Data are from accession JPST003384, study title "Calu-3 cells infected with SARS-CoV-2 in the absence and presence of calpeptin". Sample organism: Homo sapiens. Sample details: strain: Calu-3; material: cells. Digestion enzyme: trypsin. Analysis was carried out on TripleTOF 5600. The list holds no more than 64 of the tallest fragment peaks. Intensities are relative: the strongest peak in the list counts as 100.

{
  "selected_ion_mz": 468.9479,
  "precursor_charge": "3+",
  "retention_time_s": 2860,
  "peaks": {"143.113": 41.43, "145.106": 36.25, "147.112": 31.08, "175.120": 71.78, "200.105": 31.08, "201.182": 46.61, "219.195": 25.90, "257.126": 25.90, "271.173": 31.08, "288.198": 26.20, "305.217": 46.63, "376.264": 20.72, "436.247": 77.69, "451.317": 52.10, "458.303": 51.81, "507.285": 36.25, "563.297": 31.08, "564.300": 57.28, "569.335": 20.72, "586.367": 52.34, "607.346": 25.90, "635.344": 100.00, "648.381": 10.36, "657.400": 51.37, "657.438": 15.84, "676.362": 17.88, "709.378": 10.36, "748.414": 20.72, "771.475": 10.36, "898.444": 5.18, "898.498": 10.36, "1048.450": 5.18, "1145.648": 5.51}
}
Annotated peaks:
m/z 175.120: y1
m/z 288.198: y2
m/z 458.303: y4
m/z 586.367: y5
m/z 657.400: y6
m/z 436.247: b1
m/z 507.285: b2
m/z 564.300: b3
m/z 635.344: b4
m/z 748.414: b5
m/z 271.173: y2-17
m/z 569.335: y5-17
m/z 607.346: a4
Candidate: [iTRAQ8plex]-MAGAIAQGLIR, probability 0.99
PTMs: an iTRAQ 8-plex tag on the N-terminus | Formula: C54[13C]7H109N18[15N]O16S | Matched intensity: 56% | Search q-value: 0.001 | Protein: Pyrroline-5-carboxylate reductase 3 (PYCR3, Q53H96) | Protein's organism: Homo sapiens | Observed mass: 1403.822 Da | Stretches of unproven order: G8-L9